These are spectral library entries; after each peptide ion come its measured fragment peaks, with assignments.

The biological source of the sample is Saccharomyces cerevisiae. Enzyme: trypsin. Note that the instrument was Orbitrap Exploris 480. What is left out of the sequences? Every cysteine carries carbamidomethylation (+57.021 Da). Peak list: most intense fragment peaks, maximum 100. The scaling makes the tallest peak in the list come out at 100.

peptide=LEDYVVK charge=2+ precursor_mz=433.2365
101.072, 3% | 102.055, 19% = imm. E | 104.053, 4% | 109.711, 3% | 110.071, 5%
120.081, 18% | 129.102, 36% = y1-H2O | 130.086, 23% = y1-NH3 | 136.076, 20% = imm. Y | 143.118, 4%
147.113, 43% = y1 | 152.108, 3% | 171.149, 8% = int. VV-CO | 173.129, 5% | 175.119, 10%
177.066, 5% | 183.113, 5% | 197.129, 7% | 199.145, 3% = int. VV | 201.124, 11%
208.954, 6% | 210.950, 9% | 215.139, 85% = a2 | 216.139, 3% | 217.137, 15%
228.171, 8% = y2-H2O | 233.150, 14% | 235.143, 5% = int. YV-CO | 237.636, 4% | 238.141, 3%
239.051, 3% | 243.134, 21% = b2 | 244.130, 3% | 245.077, 19% = int. ED | 245.131, 6%
246.181, 58% = y2 | 251.103, 13% = int. DY-CO | 263.139, 8% = int. YV | 279.097, 44% = int. DY | 289.163, 3%
296.198, 9% | 302.171, 3% | 311.676, 3% | 329.124, 3% | 345.249, 18% = y3
346.978, 3% | 358.161, 11% = b3 | 362.137, 8% | 362.466, 3% | 363.024, 3%
378.166, 38% = int. DYV | 379.174, 3% | 390.131, 10% = int. EDY-H2O | 402.246, 3% | 408.140, 56% = int. EDY
415.040, 4% | 415.252, 4% | 461.203, 10% | 473.288, 3% | 474.272, 15%
477.233, 4% = int. DYVV | 479.217, 12% | 489.200, 10% | 493.230, 4% | 507.207, 26% = int. EDYV
508.311, 28% = y4 | 521.231, 3% | 556.319, 7% | 557.323, 11% | 578.284, 4%
606.293, 7% | 620.313, 4% | 621.328, 12% | 623.340, 74% = y5 | 626.056, 3%
644.398, 3% | 666.332, 3% | 667.324, 8% | 672.369, 7% | 734.372, 21% = y6-H2O
752.381, 100% = y6
Estimated confidence: near certain

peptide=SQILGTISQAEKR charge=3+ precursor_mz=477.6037
101.071, 10% = imm. Q | 102.055, 7% = imm. E | 105.066, 61% | 110.073, 3% | 120.081, 5%
129.067, 2% | 129.102, 15% | 130.086, 7% | 131.082, 3% = int. GT-CO | 136.076, 18%
143.118, 6% = int. LG-CO | 147.113, 14% | 155.119, 2% | 157.133, 3% | 159.077, 5% = int. GT
164.034, 5% | 169.133, 3% | 171.076, 3% | 171.113, 9% = int. LG | 173.127, 3% = int. IS-CO
175.119, 18% = y1 | 180.258, 2% | 180.445, 2% | 181.061, 20% | 185.130, 3%
185.165, 25% | 187.108, 6% | 187.144, 31% = int. TI-CO | 188.103, 5% = a2 | 197.130, 5% = int. TI-H2O
198.088, 3% = b2-H2O | 199.072, 11% = b2-NH3 | 199.181, 28% = int. IL-CO | 201.125, 4% = int. IS | 213.159, 19%
215.139, 8% = int. TI | 216.098, 100% = b2 | 218.150, 12% | 226.156, 5% | 227.176, 10% = int. IL
228.135, 3% | 254.150, 12% = int. LGT-H2O | 260.089, 3% | 272.160, 13% = int. LGT | 284.162, 5%
284.198, 8% = int. ILG | 303.213, 17% = y2 | 311.173, 3% = b3-H2O | 312.152, 4% = b3-NH3 | 329.184, 16% = b3
331.235, 6% | 339.239, 4% | 357.251, 2% | 359.190, 2% = int. GTIS | 359.696, 14% = y6++
367.235, 6% | 385.246, 5% = int. ILGT | 416.235, 13% = y7++ | 416.742, 3% | 432.257, 6% = y3
444.318, 3% | 456.249, 2% | 457.760, 3% = y8-H2O++ | 466.764, 12% = y8++ | 470.729, 4%
486.267, 13% = y4-NH3 | 495.272, 47% = y9++ | 503.294, 21% = y4 | 542.813, 10% = y10-H2O++ | 551.815, 41% = y10++
570.300, 13% | 571.300, 16% | 594.360, 4% | 595.346, 4% | 599.832, 3%
608.361, 10% = y11++ | 614.328, 3% = y5-NH3 | 616.292, 3% | 625.293, 4% | 631.351, 22% = y5
663.877, 6% = y12-NH3++ | 666.382, 3% | 669.371, 7% | 670.370, 19% | 700.368, 3% = y6-H2O
701.359, 9% = y6-NH3 | 718.384, 96% = y6 | 726.320, 5% | 740.407, 23% | 741.408, 59%
765.350, 2% | 831.467, 25% = y7 | 854.492, 7% | 932.521, 8% = y8 | 940.448, 5%
971.529, 6% = y9-H2O | 989.537, 63% = y9 | 1102.621, 6% = y10 | 1103.587, 3% | 1232.553, 3%
Estimated confidence: near certain